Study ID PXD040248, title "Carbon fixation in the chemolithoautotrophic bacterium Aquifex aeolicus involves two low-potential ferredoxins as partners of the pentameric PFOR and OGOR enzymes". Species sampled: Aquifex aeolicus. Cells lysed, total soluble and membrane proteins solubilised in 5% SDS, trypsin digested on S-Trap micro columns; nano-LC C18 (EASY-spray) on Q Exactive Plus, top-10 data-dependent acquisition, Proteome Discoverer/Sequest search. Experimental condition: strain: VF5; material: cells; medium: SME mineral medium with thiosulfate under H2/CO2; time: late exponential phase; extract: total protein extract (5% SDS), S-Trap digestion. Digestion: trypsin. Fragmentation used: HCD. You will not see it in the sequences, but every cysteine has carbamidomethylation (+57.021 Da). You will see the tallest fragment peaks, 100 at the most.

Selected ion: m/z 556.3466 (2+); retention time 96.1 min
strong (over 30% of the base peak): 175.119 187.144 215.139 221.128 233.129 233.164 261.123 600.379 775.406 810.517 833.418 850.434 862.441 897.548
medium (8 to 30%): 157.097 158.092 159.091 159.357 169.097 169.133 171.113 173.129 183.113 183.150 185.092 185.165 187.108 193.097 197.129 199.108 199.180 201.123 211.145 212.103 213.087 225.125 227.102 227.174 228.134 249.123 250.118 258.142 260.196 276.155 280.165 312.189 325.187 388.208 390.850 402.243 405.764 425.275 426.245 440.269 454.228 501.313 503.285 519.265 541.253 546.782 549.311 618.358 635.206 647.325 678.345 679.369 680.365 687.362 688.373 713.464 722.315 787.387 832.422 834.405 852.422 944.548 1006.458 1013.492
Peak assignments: {"y1": 175.119, "y3": 402.243, "y4": 501.313, "y5": 600.379, "y6": 713.464, "y7": 810.517, "y7++": 405.764, "y8": 897.548, "b2": 215.139, "y1-NH3": 158.092, "y8-H2O++": 440.269, "b2-H2O": 197.129, "a2": 187.144}
Plausible peptides:
#1 TLSPIVVINR, 99%
Modified residues: none; Formula: C50H90N14O14; Calculated monoisotopic mass: 1110.6761 Da; Cleavages seen: 7 of 9; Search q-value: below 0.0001; Protein match: CRISPR associated protein Cas6 C-terminal domain-containing protein (aq_173, O66560); Residues: 127-136; Taxon: Aquifex aeolicus; Order taken from the database: T1-L2, I8-N9